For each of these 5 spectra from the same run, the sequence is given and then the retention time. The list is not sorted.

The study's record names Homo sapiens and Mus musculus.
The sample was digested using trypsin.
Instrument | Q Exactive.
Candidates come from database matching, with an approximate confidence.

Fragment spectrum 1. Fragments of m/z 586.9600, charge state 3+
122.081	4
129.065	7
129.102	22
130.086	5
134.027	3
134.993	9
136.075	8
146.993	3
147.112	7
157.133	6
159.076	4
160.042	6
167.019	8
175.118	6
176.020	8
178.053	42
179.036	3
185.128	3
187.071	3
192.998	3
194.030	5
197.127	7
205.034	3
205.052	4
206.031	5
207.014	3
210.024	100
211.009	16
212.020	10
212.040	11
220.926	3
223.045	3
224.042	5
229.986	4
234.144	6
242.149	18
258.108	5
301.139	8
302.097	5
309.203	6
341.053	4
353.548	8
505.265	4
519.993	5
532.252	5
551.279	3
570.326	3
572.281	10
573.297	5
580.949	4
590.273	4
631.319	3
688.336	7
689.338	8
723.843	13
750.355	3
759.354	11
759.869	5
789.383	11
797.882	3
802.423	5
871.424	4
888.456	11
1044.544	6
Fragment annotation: {"129.065": "b2", "129.102": "y1-H2O", "130.086": "y1-NH3", "147.112": "y1", "242.149": "b3", "258.108": "internal AGE", "302.097": "internal GED", "551.279": "y4", "573.297": "y10^2", "580.949": "parent-H2O^3", "688.336": "y5", "723.843": "y13^2", "750.355": "y14-H2O^2", "759.354": "y14^2", "789.383": "y6", "797.882": "b16-H2O^2", "871.424": "b10", "888.456": "y7", "1044.544": "y9"}
Plausible peptides:
#1 GALAGEDTGVVTHEQFK (0.99)
Elution time: 78.7 minutes

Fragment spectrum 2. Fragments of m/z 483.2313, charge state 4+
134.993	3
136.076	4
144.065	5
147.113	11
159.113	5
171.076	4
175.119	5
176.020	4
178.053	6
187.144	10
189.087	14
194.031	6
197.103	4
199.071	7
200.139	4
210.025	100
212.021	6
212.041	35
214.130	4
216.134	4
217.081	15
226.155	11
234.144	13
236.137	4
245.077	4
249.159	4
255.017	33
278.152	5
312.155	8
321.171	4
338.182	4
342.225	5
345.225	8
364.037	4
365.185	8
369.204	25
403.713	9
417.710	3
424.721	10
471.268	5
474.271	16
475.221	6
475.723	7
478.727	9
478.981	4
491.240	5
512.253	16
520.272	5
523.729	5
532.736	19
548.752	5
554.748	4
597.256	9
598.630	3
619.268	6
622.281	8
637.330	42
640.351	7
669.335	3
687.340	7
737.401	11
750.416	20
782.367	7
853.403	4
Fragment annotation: {"147.113": "y1", "197.103": "b2-NH3", "214.130": "b2", "216.134": "y2-H2O", "234.144": "y2", "236.137": "b4^2", "342.225": "b3", "365.185": "y3", "369.204": "y6^2", "417.710": "b7^2", "424.721": "y7-H2O^2", "471.268": "b4", "475.221": "b8^2", "475.723": "b8^2 isotope", "478.727": "parent-H2O^4", "478.981": "parent-H2O^4 isotope", "491.240": "y8^2", "512.253": "y4", "523.729": "b9-H2O^2", "532.736": "b9^2", "548.752": "y9^2", "597.256": "b10^2", "622.281": "y10^2", "640.351": "y5", "669.335": "b6-H2O", "687.340": "b6", "737.401": "y6"}
Plausible peptides:
#1 GRKESEFDDEPKFMSK (0.99)
Elution time: 73.7 minutes

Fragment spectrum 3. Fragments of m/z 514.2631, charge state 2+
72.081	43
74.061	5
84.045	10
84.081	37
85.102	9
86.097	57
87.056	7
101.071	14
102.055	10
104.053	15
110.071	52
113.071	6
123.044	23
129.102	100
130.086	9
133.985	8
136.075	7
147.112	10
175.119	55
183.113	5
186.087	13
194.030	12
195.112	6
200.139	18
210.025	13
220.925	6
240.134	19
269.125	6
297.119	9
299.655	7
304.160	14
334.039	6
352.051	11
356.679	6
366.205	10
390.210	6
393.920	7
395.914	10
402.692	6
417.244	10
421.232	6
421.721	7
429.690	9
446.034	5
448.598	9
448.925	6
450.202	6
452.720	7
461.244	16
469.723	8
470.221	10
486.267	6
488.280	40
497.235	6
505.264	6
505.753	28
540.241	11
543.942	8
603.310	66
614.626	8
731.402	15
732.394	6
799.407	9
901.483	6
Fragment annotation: {"84.045": "a1", "84.081": "Imm-K-NH3", "86.097": "Imm-L/I", "101.071": "Imm-Q", "102.055": "Imm-E", "175.119": "y1", "269.125": "a3", "297.119": "b3", "304.160": "y2", "366.205": "y6^2", "417.244": "y3", "421.232": "y7-H2O^2", "421.721": "y7-NH3^2", "488.280": "y4", "505.753": "parent-NH3^2", "540.241": "b5", "603.310": "y5", "731.402": "y6"}
Plausible peptides:
#1 (-17.03)-QGQKDALER (0.99)
Elution time: 37.9 minutes

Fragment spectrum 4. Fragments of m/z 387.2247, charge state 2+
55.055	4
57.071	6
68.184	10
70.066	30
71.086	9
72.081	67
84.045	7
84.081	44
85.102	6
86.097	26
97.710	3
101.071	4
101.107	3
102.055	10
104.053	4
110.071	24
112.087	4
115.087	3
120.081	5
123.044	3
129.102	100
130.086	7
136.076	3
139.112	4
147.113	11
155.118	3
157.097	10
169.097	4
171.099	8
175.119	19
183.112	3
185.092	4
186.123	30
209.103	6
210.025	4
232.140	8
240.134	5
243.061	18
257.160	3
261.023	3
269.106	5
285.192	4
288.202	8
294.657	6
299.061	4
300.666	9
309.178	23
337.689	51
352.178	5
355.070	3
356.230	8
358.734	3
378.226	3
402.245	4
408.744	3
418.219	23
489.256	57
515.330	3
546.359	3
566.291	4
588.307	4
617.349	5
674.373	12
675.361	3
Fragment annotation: {"72.081": "Imm-V", "84.081": "Imm-K-NH3", "101.107": "Imm-K", "112.087": "Imm-R-NH3", "129.102": "a2", "157.097": "b2", "175.119": "y1", "186.123": "internal GK", "232.140": "y2", "257.160": "internal GKA", "285.192": "b3", "300.666": "y5-NH3^2", "309.178": "y5^2", "337.689": "y6^2", "356.230": "b4", "418.219": "y3", "489.256": "y4", "617.349": "y5", "674.373": "y6"}
Plausible peptides:
#1 VGKAWGR (0.99)
Elution time: 32.4 minutes

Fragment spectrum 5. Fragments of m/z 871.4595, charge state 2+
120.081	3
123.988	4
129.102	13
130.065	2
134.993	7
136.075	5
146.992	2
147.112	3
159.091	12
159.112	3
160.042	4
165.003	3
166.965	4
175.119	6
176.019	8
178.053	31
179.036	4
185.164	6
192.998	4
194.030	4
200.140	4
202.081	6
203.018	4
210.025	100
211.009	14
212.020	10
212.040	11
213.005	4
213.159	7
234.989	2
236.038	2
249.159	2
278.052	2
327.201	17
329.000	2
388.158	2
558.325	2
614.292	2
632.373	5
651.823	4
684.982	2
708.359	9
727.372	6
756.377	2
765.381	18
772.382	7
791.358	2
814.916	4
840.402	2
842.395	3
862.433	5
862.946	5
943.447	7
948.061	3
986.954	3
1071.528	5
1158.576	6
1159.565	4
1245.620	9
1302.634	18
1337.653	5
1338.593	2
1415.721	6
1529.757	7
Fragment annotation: {"120.081": "Imm-F", "136.075": "Imm-Y", "175.119": "y1", "185.164": "a2", "213.159": "b2", "327.201": "b3", "614.292": "y4", "651.823": "y11^2", "708.359": "y12^2", "727.372": "y5", "756.377": "y13-H2O^2", "765.381": "y13^2", "814.916": "y14^2", "842.395": "y6", "862.946": "parent-NH3^2", "943.447": "y7", "1158.576": "y9", "1245.620": "y10", "1302.634": "y11", "1415.721": "y12", "1529.757": "y13"}
Plausible peptides:
#1 IVNLGSSKTDLFYER (0.99)
Elution time: 103.2 minutes